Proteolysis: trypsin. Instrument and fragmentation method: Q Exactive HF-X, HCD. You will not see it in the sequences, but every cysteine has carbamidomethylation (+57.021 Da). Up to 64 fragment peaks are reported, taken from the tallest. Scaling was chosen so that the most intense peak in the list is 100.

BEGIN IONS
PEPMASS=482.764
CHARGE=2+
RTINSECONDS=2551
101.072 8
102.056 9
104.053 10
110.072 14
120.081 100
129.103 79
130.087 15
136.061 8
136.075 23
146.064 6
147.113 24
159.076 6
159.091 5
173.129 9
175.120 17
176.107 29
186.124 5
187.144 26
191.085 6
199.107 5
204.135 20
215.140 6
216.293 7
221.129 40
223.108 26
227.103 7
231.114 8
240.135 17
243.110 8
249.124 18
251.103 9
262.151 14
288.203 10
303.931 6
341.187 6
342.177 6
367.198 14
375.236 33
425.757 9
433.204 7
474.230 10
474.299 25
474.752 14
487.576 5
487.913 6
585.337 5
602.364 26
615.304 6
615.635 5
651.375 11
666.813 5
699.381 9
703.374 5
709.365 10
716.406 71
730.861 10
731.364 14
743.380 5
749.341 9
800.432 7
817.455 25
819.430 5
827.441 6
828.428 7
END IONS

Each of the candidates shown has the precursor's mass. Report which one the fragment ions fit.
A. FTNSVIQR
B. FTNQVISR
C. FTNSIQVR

Candidate B, FTNQVISR. The matched b and y ions number 5 for A, 9 for B and 5 for C.

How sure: 0.99
Peaks accounted for: y1 at 175.120, y2 at 262.151, y3 at 375.236, y4 at 474.299, y5 at 602.364, y6 at 716.406, y7 at 817.455, b2 at 249.124, b6 at 703.374, y5-NH3 at 585.337, y6-NH3 at 699.381, y7-NH3 at 800.432, b2-H2O at 231.114, a2 at 221.129, internal NQ at 243.110, internal NQV at 342.177, Imm-Q at 101.072, Imm-F at 120.081